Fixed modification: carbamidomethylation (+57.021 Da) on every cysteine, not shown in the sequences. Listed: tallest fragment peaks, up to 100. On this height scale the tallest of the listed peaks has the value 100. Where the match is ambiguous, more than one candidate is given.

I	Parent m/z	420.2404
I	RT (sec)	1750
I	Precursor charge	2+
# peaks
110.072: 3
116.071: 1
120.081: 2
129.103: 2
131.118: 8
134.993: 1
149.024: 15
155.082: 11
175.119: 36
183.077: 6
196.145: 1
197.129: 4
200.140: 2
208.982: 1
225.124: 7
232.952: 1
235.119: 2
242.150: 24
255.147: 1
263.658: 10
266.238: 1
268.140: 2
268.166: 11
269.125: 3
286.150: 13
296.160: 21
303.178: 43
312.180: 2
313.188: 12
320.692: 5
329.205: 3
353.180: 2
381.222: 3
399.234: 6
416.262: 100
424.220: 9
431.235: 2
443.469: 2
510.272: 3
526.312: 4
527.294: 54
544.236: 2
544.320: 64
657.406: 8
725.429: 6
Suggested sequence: (pyro)-QALQLQR - 0.99
Modifications: cyclisation to pyroglutamate on the N-terminus | Theoretical neutral mass: 838.4661 Da | Error: +0.2 ppm | Cleavages seen: 5 of 6 | From protein: Apoptosis-inducing factor 3 (AIFM3, Q96NN9) | Protein positions: 170-176 | Protein's organism: Homo sapiens
Identified fragments:
- y1, 175.119
- y2, 303.178
- y3, 416.262
- y4, 544.320
- y5, 657.406
- y5^2, 329.205
- b2, 183.077
- b3, 296.160
- b4, 424.220
- y2-NH3, 286.150
- y3-NH3, 399.234
- y4-H2O, 526.312
- y4-NH3, 527.294
- y5-NH3^2, 320.692
- a2, 155.082
- a3, 268.166
- LQ internal, 242.150
- ALQ internal, 313.188

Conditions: Taxonomy: Homo sapiens. Enzymatic digestion was performed using trypsin. Fragmentation used: HCD.